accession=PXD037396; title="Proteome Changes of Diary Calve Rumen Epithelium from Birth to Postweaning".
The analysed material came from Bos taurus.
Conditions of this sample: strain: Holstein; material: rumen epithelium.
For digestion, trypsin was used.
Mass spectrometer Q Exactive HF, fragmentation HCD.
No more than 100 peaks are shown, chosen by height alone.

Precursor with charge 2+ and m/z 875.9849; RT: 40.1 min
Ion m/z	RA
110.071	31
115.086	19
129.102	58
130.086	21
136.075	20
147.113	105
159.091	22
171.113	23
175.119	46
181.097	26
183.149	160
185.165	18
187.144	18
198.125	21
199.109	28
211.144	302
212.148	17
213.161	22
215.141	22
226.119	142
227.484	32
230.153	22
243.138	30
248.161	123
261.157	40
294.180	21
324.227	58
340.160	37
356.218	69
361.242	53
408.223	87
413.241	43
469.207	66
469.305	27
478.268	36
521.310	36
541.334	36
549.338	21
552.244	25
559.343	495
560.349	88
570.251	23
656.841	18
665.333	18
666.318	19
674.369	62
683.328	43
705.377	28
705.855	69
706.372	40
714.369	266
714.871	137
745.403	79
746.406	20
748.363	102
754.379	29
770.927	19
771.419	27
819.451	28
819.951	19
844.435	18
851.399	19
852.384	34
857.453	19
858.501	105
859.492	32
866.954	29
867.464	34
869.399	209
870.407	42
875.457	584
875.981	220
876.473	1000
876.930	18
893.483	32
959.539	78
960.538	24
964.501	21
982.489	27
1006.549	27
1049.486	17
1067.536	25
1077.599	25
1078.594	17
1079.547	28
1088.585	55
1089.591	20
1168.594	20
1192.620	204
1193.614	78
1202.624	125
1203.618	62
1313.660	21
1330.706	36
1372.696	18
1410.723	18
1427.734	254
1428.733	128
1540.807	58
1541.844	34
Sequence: LPLPQNETLADPTLTK (99%)
Mods: none
Calculated mass: 1749.9513 Da
Intensity explained: 58%
Backbone bonds with an ion: 14 of 15
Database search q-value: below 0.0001
From protein: Echinoderm microtubule-associated protein-like 4 (EML4, A0AAA9S0H3)
Protein's organism: Bos taurus
Neutral mass: 1749.955 Da
Order taken from the database: P12-T13
Assigned peaks: 559.343 y5, 211.144 b2, 714.369 y13^2, 1427.734 y13, 875.981 parent^2, 1192.620 b11, 183.149 a2, 226.119 internal PQ, 714.871 y13^2+i, 1428.733 y13+i, 1202.624 y11, 248.161 y2, 858.501 y8, 147.113 y1, 560.349 y5+i, 745.403 y7, 959.539 y9, 1193.614 b11+i, 705.855 y13-17^2, 674.369 y6, 1203.618 y11+i, 129.102 y1-18, 324.227 b3, 1540.807 y14, 1088.585 y10, 361.242 y3, 413.241 internal PTLT, 340.160 internal PQN, 1330.706 y12, 541.334 y5-18, 867.464 parent-17^2, 893.483 b8, 705.377 y13-18^2, 819.451 y15^2, 199.109 internal PT, 1006.549 b9, 181.097 internal PT-18, 1077.599 b10, 960.538 y9+i, 570.251 internal PQNET, 171.113 internal PT-28, 230.153 y2-18, 1313.660 y12-17, 130.086 y1-17, 549.338 b5, 198.125 internal PQ-28, 1089.591 y10+i, 746.406 y7+i, 819.951 y15^2+i, 770.927 y14^2, 656.841 y12-18^2, 1410.723 y13-17, 1372.696 b13-18, 1078.594 b10+i, 212.148 b2+i